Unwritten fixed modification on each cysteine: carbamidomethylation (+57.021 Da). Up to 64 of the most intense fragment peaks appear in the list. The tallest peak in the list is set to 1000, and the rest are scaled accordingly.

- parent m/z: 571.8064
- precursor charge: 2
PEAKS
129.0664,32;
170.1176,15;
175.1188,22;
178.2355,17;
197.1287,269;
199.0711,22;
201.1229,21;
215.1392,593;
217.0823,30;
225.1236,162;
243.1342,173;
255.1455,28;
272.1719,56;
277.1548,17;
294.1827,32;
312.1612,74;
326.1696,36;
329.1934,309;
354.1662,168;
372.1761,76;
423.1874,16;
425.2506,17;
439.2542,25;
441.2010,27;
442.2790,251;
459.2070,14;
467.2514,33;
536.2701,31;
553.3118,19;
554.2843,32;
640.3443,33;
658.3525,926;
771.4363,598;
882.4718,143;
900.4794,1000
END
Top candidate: EIELSEIGPR (very strong, 99%)
Chemical formula: C49H83N13O18
Calculated monoisotopic mass: 1141.5979 Da
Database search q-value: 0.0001
What each peak is: 175.12 = y1, 272.17 = y2, 329.19 = y3, 442.28 = y4, 658.35 = y6, 771.44 = y7, 900.48 = y8, 243.13 = b2, 372.18 = b3, 255.15 = y2-NH3, 425.25 = y4-NH3, 553.31 = y5-H2O, 277.15 = y5-H2O++, 640.34 = y6-H2O, 882.47 = y8-H2O, 225.12 = b2-H2O, 354.17 = b3-H2O, 467.25 = b4-H2O, 554.28 = b5-H2O, 215.14 = a2, 199.07 = int(SE-H2O), 201.12 = int(LS), 217.08 = int(SE), 459.21 = int(ELSE)

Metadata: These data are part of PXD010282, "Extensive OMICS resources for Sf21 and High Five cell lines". The study covers Spodoptera frugiperda and Trichoplusia ni. Sample details: strain: High Five; material: cells; extract: tryptic peptides, high pH reversed-phase prefractionated; method: MaxQuant Andromeda peak list, HCD FTMS. Cleaved with trypsin. Fragment peaks have been charge-reduced to 1+ wherever their charge could be determined.